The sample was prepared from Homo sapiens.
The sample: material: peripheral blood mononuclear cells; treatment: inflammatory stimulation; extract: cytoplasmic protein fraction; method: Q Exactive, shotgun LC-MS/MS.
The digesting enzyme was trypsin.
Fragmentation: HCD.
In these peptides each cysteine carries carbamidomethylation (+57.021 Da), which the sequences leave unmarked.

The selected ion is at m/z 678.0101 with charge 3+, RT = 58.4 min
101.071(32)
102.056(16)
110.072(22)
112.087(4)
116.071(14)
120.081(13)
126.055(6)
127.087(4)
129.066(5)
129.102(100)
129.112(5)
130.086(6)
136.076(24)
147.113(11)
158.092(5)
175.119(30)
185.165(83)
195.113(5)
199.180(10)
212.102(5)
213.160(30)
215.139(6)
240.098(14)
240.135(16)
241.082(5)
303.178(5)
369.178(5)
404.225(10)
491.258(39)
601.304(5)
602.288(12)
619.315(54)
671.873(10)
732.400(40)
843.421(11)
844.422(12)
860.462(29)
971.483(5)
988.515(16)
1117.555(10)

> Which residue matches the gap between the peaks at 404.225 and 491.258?
A residue mass of 87.032, that of serine (S), matches the observed gap of 87.033.

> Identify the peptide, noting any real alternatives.
VLEEKMNAEQQLQSTQR [confident]

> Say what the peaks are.
101.071 is Q immonium, 102.056 is E immonium, 112.087 is R-17 immonium, 129.112 is R immonium, 158.092 is y1-17, 175.119 is y1, 185.165 is a2, 213.160 is b2, 303.178 is y2, 404.225 is y3, 491.258 is y4, 601.304 is y5-18, 602.288 is y5-17, 619.315 is y5, 732.400 is y6, 844.422 is b7, 860.462 is y7, 971.483 is y8-17, 988.515 is y8, 1117.555 is y9

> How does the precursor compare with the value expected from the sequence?
The mass error is +1.5 ppm, as the calculated m/z is 678.0091.

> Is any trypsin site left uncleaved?
No cut occurred after K5, so the count is 1.

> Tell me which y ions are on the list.
y1, y2, y3, y4, y5, y6, y7, y8 and y9.